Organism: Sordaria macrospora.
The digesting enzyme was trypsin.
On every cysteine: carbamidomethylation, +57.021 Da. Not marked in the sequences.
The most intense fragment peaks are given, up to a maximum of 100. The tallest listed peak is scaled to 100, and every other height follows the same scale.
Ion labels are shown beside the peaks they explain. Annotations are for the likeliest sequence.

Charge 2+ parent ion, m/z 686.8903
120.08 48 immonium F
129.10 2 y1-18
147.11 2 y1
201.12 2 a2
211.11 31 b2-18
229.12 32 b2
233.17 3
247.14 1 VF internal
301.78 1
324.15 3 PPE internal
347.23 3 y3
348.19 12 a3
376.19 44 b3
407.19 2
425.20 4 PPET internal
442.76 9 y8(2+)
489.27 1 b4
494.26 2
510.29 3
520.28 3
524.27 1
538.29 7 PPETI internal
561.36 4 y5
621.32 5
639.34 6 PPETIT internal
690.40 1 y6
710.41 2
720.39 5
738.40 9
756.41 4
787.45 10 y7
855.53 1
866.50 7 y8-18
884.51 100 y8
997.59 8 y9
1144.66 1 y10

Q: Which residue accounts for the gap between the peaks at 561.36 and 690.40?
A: The difference is 129.04, which corresponds to glutamate (E), residue mass 129.04.

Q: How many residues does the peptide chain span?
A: 12 residues long.

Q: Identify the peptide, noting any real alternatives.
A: (+42.01)-SVFLPPETITVK
Probability: 99%
Next best: none

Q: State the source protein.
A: Transcription factor Iwr1 domain-containing protein (SMACR_07072, A0A8S8ZN71), residues 2 to 13.

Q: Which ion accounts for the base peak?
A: What appears at m/z 884.51 is y8, namely the last 8 residues (PPETITVK), charge 1+.